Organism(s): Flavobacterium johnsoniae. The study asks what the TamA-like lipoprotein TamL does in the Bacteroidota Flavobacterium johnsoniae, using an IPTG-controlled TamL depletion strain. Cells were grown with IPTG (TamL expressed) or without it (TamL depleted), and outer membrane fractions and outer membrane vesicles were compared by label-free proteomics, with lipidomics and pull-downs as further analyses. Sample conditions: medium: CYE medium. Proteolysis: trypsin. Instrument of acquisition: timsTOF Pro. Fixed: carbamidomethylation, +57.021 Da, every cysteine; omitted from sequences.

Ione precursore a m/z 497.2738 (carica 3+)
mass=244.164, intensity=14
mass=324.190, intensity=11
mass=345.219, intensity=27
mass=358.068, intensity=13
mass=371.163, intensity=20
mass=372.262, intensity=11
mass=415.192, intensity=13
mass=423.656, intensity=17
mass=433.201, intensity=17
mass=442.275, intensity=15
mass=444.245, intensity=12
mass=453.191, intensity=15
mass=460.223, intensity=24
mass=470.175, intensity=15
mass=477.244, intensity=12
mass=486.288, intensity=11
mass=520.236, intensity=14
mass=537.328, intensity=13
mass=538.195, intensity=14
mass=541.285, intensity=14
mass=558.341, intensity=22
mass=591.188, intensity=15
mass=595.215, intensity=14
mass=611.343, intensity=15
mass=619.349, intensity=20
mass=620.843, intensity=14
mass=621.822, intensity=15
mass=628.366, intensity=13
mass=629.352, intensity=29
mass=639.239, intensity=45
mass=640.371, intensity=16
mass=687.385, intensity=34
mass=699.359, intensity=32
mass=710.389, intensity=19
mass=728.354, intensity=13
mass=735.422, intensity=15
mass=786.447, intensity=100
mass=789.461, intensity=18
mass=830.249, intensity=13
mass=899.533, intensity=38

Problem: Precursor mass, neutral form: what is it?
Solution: Take the m/z, subtract 1.00728, multiply what remains by 3, and you get 1488.800 Da.

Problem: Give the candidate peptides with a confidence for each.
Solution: AYGAEVLVEWKPK
Match confidence: 0.99

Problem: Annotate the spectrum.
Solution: 244.16 (y2); 372.26 (y3); 558.34 (y4); 619.35 (y11-H2O^2); 628.37 (y11^2); 687.39 (y5); 786.45 (y6); 899.53 (y7)

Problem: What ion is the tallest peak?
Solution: mz=786.447; ion=y6; description=the last 6 residues (VEWKPK), charge 1+

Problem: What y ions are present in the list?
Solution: y2, y3, y4, y5, y6, y7 and y11.

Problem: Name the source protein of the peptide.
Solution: Iron complex outermembrane recepter protein (SAMN05444388_10372, A0A1M5KGD8), residues 519 to 531.